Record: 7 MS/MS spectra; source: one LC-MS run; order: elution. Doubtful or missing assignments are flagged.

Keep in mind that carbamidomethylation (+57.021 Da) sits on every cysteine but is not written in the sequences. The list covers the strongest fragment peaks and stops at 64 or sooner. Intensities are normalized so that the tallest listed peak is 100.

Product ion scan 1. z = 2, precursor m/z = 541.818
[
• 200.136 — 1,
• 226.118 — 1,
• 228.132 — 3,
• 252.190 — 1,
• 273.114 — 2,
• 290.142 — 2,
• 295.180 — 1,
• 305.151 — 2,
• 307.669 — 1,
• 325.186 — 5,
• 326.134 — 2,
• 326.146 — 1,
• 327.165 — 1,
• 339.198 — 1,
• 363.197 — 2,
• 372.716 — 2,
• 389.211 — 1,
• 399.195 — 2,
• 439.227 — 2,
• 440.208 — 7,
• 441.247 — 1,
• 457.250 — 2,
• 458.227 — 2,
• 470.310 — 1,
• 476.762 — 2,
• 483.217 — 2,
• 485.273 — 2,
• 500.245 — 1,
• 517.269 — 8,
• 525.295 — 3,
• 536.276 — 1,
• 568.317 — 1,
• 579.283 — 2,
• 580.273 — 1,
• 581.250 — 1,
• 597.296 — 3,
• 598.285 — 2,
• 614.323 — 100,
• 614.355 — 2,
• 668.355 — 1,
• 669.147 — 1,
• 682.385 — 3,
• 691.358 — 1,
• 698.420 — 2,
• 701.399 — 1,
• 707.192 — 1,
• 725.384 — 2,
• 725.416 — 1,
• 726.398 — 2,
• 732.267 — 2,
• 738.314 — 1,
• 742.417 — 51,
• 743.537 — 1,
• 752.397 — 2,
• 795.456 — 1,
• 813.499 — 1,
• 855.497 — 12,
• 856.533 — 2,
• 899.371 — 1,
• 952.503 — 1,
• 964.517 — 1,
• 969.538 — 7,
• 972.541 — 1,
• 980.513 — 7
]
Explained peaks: y2 290.142, y3 389.211, y4 517.269, y5 614.323, y5²⁺ 307.669, y6 742.417, y7 855.497, y8 969.538, y8²⁺ 485.273, b2 228.132, y2-NH3 273.114, y4-NH3 500.245, y5-NH3 597.296, y6-NH3 725.384, y6-NH3²⁺ 363.197, y8-NH3 952.503, y8-NH3²⁺ 476.762, b6-NH3²⁺ 339.198, a2 200.136, internal PQ 226.118, internal PQV 325.186, internal PQVD 440.208
Proposed peptides:
  INIKPQVDR - confident

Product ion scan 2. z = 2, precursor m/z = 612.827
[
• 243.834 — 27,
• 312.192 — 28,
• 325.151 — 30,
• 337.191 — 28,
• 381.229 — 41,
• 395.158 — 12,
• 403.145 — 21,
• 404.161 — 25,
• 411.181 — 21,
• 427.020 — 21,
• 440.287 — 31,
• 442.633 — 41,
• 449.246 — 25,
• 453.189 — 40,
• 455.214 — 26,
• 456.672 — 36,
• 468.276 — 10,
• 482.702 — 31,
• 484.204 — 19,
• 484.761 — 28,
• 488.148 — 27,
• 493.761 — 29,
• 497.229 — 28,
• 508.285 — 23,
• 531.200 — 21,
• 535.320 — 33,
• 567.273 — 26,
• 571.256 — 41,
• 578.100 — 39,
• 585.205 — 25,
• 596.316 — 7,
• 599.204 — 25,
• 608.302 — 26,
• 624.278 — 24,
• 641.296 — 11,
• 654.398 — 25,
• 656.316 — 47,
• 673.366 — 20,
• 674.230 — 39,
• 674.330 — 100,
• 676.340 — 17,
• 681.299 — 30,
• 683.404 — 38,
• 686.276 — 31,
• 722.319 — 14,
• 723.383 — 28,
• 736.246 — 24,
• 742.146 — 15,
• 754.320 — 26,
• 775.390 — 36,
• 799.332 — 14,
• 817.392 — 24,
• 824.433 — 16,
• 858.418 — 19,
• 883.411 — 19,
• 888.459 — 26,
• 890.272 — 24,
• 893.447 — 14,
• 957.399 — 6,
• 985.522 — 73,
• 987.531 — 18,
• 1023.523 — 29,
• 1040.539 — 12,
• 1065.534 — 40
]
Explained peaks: y6 674.330, y7 775.390, y8 888.459, y9 985.522, b3 337.191, y6-H2O 656.316
Proposed peptides:
  [-17.0265]-QKPITPETAEK - possible

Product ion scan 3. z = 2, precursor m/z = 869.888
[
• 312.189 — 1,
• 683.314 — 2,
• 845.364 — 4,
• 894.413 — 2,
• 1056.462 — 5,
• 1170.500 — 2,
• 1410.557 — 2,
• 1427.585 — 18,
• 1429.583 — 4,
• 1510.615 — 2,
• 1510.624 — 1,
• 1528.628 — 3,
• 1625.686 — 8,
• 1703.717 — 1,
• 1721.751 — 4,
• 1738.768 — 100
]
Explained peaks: y7 845.364, y9 1056.462, y10 1170.500, y12 1427.585, y13 1528.628, y14 1625.686, b3 312.189, b6 683.314, b8 894.413, y12-NH3 1410.557, y13-H2O 1510.624, p 1738.768
Proposed peptides:
  IPTPCNPNPCQNNGR - probable

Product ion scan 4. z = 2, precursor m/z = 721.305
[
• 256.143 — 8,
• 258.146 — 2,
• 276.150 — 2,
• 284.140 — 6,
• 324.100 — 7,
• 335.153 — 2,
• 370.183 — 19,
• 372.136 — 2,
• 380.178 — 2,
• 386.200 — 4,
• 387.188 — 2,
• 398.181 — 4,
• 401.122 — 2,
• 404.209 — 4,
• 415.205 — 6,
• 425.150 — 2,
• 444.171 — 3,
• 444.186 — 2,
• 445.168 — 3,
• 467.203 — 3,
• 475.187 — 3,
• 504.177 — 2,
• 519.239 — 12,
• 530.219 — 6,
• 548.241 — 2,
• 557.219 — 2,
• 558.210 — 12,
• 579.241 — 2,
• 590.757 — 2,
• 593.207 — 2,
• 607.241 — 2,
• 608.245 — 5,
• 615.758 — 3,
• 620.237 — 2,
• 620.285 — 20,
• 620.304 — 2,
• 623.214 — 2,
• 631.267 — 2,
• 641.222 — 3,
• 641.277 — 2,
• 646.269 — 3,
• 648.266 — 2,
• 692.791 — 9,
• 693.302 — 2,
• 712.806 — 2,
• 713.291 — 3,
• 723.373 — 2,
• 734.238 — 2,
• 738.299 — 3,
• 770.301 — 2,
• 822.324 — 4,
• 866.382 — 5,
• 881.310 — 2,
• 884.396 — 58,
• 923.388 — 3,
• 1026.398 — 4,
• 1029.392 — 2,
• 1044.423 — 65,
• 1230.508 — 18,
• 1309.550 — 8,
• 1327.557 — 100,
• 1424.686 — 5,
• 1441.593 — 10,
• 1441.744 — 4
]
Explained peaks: y3 404.209, y4 519.239, y5 620.285, y7 884.396, y8 1044.423, y9 1230.508, y9²⁺ 615.758, y10 1327.557, y11²⁺ 692.791, b4 398.181, b5 558.210, b7 822.324, y2-H2O 258.146, y3-H2O 386.200, y3-NH3 387.188, y7-H2O 866.382, y9-NH3²⁺ 607.241, y10-H2O 1309.550, a4 370.183, a5 530.219, p 1441.593, internal PW-CO 256.143, internal PW 284.140, internal CY 324.100, internal CYT 425.150, internal PWC 444.171
Proposed peptides:
  GGPWCYTTDQEK - confident

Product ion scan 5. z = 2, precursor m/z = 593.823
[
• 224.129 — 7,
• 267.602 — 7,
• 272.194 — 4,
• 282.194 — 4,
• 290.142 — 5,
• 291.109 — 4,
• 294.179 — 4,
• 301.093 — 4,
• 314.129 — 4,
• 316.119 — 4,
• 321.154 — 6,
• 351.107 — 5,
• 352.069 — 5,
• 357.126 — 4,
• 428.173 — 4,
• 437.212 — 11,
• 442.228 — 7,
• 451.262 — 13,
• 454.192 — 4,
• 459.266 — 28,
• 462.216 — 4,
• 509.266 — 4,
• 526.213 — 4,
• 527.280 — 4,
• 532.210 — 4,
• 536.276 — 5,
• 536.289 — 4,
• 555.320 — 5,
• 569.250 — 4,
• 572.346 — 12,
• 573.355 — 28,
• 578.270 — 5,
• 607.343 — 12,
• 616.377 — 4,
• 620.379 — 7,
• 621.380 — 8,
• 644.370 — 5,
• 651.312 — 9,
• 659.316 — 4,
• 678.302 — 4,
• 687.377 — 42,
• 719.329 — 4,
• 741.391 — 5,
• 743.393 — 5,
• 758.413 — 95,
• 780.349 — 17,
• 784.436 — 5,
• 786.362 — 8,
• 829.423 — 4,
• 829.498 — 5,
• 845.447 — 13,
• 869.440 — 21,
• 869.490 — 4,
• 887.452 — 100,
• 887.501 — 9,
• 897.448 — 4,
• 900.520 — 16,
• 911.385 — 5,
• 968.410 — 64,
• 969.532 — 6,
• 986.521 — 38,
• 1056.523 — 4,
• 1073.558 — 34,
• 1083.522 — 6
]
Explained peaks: y4 459.266, y5 572.346, y6 687.377, y7 758.413, y8 887.452, y9 986.521, y10 1073.558, y5-NH3 555.320, y7-NH3 741.391, y8-H2O 869.440, y10-NH3 1056.523, a3 272.194
Proposed peptides:
  LSVEADINGLR - confident

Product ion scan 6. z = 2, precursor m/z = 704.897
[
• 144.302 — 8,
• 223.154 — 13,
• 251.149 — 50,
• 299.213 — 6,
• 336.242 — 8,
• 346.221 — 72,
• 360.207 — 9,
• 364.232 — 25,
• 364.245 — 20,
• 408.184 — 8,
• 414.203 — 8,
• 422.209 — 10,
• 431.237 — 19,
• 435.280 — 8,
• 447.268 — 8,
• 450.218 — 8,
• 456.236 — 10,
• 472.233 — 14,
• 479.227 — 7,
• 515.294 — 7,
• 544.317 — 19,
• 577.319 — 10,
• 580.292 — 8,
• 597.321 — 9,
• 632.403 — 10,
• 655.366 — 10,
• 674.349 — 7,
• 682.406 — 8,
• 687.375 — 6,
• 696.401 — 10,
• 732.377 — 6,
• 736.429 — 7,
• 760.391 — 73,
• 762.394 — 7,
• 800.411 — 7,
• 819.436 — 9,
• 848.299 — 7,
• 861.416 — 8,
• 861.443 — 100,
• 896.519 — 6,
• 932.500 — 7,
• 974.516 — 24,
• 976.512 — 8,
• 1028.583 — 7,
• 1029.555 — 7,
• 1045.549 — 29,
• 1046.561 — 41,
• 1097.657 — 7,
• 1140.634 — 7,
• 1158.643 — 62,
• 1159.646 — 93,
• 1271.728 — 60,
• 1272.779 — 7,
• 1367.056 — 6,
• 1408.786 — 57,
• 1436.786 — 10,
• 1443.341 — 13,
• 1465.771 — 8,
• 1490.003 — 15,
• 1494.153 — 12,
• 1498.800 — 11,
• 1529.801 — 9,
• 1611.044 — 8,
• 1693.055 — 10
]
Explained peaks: y4 431.237, y5 544.317, y7 760.391, y8 861.443, y9 974.516, y10 1045.549, y11 1158.643, y12 1271.728, b2 251.149, b3 364.232, b7 736.429, y4-NH3 414.203, y11-H2O 1140.634, b3-H2O 346.221, a2 223.154, a3 336.242, p 1408.786
Proposed peptides:
  HLLALTSELANAR - confident

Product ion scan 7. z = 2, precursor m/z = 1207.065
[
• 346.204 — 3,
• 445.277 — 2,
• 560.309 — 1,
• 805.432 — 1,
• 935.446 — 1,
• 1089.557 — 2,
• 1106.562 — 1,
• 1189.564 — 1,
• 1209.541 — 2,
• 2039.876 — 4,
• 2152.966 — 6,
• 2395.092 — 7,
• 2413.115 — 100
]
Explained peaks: y3 346.204, y4 445.277, y10 1089.557, y19 2039.876, y20 2152.966, b5 560.309, p 2413.115
Proposed peptides:
  FIIEGM[+15.9949]EETGSNGLDDMIVAQK - possible
  FIIEGMEETGSNGLDDM[+15.9949]IVAQK - possible

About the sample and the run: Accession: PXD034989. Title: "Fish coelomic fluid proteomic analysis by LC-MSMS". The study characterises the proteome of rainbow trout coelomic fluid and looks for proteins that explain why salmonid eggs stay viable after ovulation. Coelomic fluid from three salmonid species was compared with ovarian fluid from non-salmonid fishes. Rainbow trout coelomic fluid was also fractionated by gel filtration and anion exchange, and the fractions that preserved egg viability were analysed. Digestion: trypsin. What were the spectra measured on? timsTOF Pro.